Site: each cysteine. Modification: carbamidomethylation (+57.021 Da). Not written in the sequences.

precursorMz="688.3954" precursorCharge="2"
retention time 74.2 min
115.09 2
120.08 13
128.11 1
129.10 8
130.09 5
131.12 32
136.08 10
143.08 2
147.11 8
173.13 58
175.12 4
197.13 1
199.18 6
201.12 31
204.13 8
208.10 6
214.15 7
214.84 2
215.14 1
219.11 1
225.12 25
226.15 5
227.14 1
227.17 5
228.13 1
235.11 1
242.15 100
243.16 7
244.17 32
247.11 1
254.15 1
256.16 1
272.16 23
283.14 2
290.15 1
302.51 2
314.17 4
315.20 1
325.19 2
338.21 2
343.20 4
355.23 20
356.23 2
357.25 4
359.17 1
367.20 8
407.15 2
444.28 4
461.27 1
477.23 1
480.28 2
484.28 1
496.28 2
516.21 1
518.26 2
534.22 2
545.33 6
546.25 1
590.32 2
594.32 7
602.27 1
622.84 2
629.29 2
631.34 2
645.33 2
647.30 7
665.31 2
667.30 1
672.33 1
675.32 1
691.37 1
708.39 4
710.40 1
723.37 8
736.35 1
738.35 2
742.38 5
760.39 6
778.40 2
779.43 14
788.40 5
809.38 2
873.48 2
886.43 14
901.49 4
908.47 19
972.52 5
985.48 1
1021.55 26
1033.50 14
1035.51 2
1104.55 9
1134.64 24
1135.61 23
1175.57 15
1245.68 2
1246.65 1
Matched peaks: 129.10 y(1)-H2O | 130.09 y(1)-NH3 | 136.08 immonium Y | 147.11 y(1) | 199.18 IL-CO internal | 214.15 a(2) | 225.12 b(2)-NH3 | 226.15 y(2)-H2O | 227.14 y(2)-NH3 | 227.17 IL internal | 235.11 AY internal | 242.15 b(2) | 244.17 y(2) | 314.17 LEA internal | 338.21 b(3)-NH3 | 355.23 b(3) | 357.25 y(3) | 444.28 y(4) | 477.23 LEAY internal | 484.28 QILE internal | 545.33 y(5) | 622.84 y(11)-H2O^2 | 691.37 y(6)-NH3 | 708.39 y(6) | 779.43 y(7) | 908.47 y(8) | 1021.55 y(9) | 1134.64 y(10)
What it could be:
- LQILEAYTSIPK, confident
Molecular formula: C64H106N14O19; Precursor error: +0.3 ppm; Intensity explained: 47%; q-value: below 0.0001; Species: Nasonia vitripennis; Precursor neutral mass: 1374.776 Da; Stretches of unproven order: L1-Q2
Probably mixed in: SIAAFYENLYGK/2 at m/z 688.35, with 201.12 b(2) | 204.13 y(2) | 272.16 b(3) | 343.20 b(4) | 367.20 y(3) | 594.32 y(5) | 723.37 y(6) | 886.43 y(7) | 1033.50 y(8) | 1175.57 y(10)

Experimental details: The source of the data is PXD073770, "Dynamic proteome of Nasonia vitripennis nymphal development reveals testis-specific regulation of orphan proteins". This one is from Nasonia vitripennis. Enzyme used for proteolysis: trypsin. Measured on Q Exactive HF.